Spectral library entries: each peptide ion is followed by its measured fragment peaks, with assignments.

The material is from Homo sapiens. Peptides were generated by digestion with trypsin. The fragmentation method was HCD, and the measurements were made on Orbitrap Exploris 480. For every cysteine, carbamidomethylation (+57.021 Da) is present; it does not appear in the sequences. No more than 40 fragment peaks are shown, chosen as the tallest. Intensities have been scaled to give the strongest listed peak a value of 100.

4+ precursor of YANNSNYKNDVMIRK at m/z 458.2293
136.076(100) "imm. Y"
401.707(29)
547.338(26) "y4"
207.112(21) "a2"
705.353(15)
129.102(14) "y1-18"
416.298(11) "y3"
802.408(9)
875.480(8) "y7"
175.119(8)
186.087(7) "int AN"
147.044(7)
876.472(6)
235.108(6) "b2"
646.407(6) "y5"
684.855(6) "y11^2 13C"
288.202(5)
684.359(5) "y11^2"
741.380(5) "y12^2"
202.082(5) "int NS"
393.713(5)
506.258(5)
419.245(4)
227.011(4)
584.320(4) "y9^2 13C"
184.072(4) "int NS-18"
618.316(4)
323.705(4) "y5^2"
303.213(4) "y2"
583.821(4) "y9^2"
141.066(4)
169.060(4)
761.433(4) "y6"
393.199(3)
183.149(3)
274.174(3) "y4^2"
732.860(3) "y12-17^2"
641.341(3)
619.338(3)
438.241(3) "y7^2"
Certainty: 99%

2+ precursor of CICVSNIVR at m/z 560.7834
246.127(100) "a2"
847.445(95) "y7"
187.108(36) "int VS"
588.347(33) "y5"
647.372(27)
136.076(27)
687.414(25) "y6"
133.043(20) "a1"
760.456(20)
548.298(18)
129.102(18)
923.517(17)
175.119(17) "y1"
274.123(16) "b2"
120.081(14)
435.220(11)
233.129(10)
362.171(10)
171.113(10)
199.107(9)
434.153(8) "b3"
677.330(8)
261.124(8)
161.038(8)
733.302(8)
249.160(7)
229.099(7)
232.112(6)
510.793(6)
155.118(5)
374.208(5)
733.812(5)
201.105(5)
934.463(5)
805.428(5)
147.113(4)
127.087(4)
183.113(4)
215.102(4)
348.187(4)
Certainty: 99%

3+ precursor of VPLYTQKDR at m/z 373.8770
136.076(100) "imm. Y"
129.102(99)
183.149(47) "int PL-28"
810.410(45) "y6"
175.119(37) "y1"
647.347(35) "y5"
120.081(29)
147.113(28)
211.144(26) "int PL"
340.853(23) "y8^3"
130.087(23)
462.249(21) "y7^2"
573.349(21)
405.707(17) "y6^2"
488.259(15)
923.485(15)
546.300(14) "y4"
510.775(14) "y8^2"
204.134(13)
418.241(13) "y3"
249.159(12)
288.202(12)
324.178(11) "y5^2"
601.346(11)
227.006(11)
663.305(10)
425.260(10)
524.328(10)
403.229(10)
213.135(9)
183.113(8)
197.129(8) "b2"
196.145(8)
662.300(8)
518.296(8)
287.218(7)
290.146(7) "y2"
169.134(7) "a2"
244.166(7)
365.716(6)
Certainty: 99%